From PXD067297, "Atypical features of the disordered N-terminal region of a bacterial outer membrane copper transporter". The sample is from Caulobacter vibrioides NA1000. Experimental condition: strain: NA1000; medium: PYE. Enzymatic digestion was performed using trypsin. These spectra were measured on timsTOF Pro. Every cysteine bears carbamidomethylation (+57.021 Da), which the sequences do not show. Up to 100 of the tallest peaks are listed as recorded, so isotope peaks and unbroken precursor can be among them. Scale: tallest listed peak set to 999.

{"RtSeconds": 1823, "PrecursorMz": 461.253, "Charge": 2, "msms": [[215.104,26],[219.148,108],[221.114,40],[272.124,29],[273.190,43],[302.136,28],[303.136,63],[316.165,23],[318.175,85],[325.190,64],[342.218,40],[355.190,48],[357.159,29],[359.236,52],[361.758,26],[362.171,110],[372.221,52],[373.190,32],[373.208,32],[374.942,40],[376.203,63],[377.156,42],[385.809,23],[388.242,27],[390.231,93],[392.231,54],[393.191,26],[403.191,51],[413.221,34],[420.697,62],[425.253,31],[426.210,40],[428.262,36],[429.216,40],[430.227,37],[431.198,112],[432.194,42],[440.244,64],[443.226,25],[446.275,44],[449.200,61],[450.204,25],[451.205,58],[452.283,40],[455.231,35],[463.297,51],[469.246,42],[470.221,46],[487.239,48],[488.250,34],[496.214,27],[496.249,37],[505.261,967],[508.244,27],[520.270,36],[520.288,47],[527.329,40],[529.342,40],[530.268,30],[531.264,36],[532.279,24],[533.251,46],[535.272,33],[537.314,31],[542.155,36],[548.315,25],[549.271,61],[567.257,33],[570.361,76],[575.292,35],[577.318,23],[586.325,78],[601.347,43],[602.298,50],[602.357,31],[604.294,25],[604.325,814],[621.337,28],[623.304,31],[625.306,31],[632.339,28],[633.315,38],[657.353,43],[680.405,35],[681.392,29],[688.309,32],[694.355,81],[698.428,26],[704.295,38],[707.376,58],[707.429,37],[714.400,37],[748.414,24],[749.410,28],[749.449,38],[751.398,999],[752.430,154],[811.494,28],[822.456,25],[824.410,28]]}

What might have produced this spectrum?
GLFVDSVGK [95%]

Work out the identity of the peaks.
215.104 internal VD
302.136 internal VDS
318.175 b3+
362.171 internal FVD
372.221 y4-H2O+
373.208 y4-NH3+
376.203 y7++
390.231 y4+
449.200 internal FVDS
450.204 internal FVDS 13C
505.261 y5+
532.279 b5+
586.325 y6-H2O+
604.325 y6+
751.398 y7+

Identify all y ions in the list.
y4, y5, y6 and y7.

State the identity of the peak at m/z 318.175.
mz=318.175; ion=b3+; description=the first 3 residues (GLF), charge 1+